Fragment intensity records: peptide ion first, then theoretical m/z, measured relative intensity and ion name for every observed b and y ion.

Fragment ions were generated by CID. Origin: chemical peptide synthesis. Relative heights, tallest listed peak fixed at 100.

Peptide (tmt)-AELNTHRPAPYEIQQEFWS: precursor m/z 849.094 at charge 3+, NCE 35
1127.576	100.0 b17(2+)
804.920	98.7 b12(2+)
1054.042	70.9 b16(2+)
861.462	38.0 b13(2+)
925.492	36.7 b14(2+)
989.521	30.4 b15(2+)
610.341	17.7 b9(2+)
526.296	12.7 b7(2+)
740.399	7.6 b11(2+)
574.822	5.1 b8(2+)
292.129	3.8 y2
758.425	3.8 b5
657.377	2.5 b4
824.357	2.5 y6
825.899	2.5 y13(2+)
895.484	2.5 b6
430.250	1.3 b2
439.198	1.3 y3
448.245	1.3 b6(2+)
696.299	1.3 y5
1051.585	1.3 b7
1058.516	1.3 y17(2+)
1326.600	1.3 y10
1494.690	1.3 y12

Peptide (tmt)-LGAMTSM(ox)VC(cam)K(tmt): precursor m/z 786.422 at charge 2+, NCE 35
376.276	100.0 y1
1229.589	100.0 y9
343.254	50.0 b1
471.313	50.0 b3
602.353	50.0 b4
703.401	50.0 b5
1196.568	50.0 b9

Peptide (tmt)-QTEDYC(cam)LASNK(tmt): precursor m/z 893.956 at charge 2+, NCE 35
703.346	100.0 b4
1084.566	95.0 y7
648.388	29.0 y4
1429.683	29.0 y10
577.351	27.0 y3
1139.524	20.0 b7
921.503	19.0 y6
1026.440	19.0 b6
1199.593	19.0 y8
1210.561	19.0 b8
358.229	16.0 b1
588.319	16.0 b3
490.319	15.0 y2
761.472	14.0 y5
866.409	11.0 b5
376.276	10.0 y1
1411.636	10.0 b10
1328.635	9.0 y9
459.276	6.0 b2
1297.593	6.0 b9
664.821	2.0 y9(2+)
715.345	2.0 y10(2+)

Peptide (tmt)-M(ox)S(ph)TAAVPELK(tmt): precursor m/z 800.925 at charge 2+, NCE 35
715.455	100.0 y4
886.394	56.0 b6
716.289	31.0 b4
1057.646	22.0 y8
814.524	17.0 y5
885.561	15.0 y6
489.360	14.0 y2
956.598	11.0 y7
787.326	10.0 b5
376.276	7.0 y1
377.206	4.0 b1
1112.490	4.0 b8
544.204	3.0 b2
618.402	3.0 y3
1225.574	3.0 b9
1224.644	2.0 y9
443.284	1.0 y6(2+)
529.326	1.0 y8(2+)

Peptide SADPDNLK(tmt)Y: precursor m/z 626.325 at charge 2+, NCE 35
489.777	100.0 y6(2+)
535.788	66.0 b8(2+)
547.290	51.0 y7(2+)
539.339	35.0 y2
713.310	17.0 b7
978.546	10.0 y6
652.423	8.0 y3
582.809	6.0 y8(2+)
600.226	5.0 b6
766.466	5.0 y4
274.103	4.0 b3
1093.573	4.0 y7
486.183	2.0 b5
881.493	2.0 y5

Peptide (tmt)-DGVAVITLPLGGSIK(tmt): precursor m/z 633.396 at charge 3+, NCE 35
376.276	100.0 y1
614.397	31.9 y10(2+)
998.608	31.9 b8
450.789	29.8 y7(2+)
900.572	29.8 y7
489.360	23.4 y2
576.392	16.0 y3
690.435	11.7 y5
507.331	8.5 y8(2+)
671.393	7.4 b5
784.477	6.4 b6
885.524	6.4 b7
557.855	5.3 y9(2+)
572.324	5.3 b4
748.984	4.3 y13(2+)
288.700	2.1 y3(2+)
663.932	2.1 y11(2+)
777.495	2.1 y14(2+)
317.210	1.1 y4(2+)
402.219	1.1 b2
501.287	1.1 b3
803.519	1.1 y6

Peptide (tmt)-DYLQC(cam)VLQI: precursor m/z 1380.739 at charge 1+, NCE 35
1249.645	100.0 b8
1121.586	81.0 b7
1008.502	69.0 b6
909.434	34.0 b5
749.403	22.0 b4
621.345	10.0 b3
508.260	5.0 b2

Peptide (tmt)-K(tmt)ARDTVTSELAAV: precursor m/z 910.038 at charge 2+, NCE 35
815.980	100.0 b11(2+)
851.499	67.0 b12(2+)
780.461	53.0 b10(2+)
723.919	36.0 b9(2+)
929.593	10.0 b4
587.428	4.0 b1
659.398	4.0 b8(2+)
814.566	4.0 b3
615.882	3.0 b7(2+)
658.465	3.0 b2
1232.648	3.0 y12
1446.832	3.0 b9
1129.709	2.0 b6
502.287	1.0 y5
565.358	1.0 b6(2+)
589.319	1.0 y6
690.367	1.0 y7
789.435	1.0 y8
1161.611	1.0 y11
1559.916	1.0 b10

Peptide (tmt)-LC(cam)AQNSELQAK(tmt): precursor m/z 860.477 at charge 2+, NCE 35
1377.699	100.0 y10
575.371	44.0 y3
1145.582	42.0 b8
343.254	39.0 b1
376.276	38.0 y1
688.456	36.0 y4
1146.632	32.0 y8
1032.498	28.0 b7
816.424	25.0 b5
817.498	25.0 y5
447.313	24.0 y2
702.381	22.0 b4
904.530	20.0 y6
1273.641	20.0 b9
1018.573	19.0 y7
1344.678	19.0 b10
574.322	17.0 b3
689.353	16.0 y10(2+)
1217.669	16.0 y9
503.285	13.0 b2
903.456	9.0 b6
609.338	3.0 y9(2+)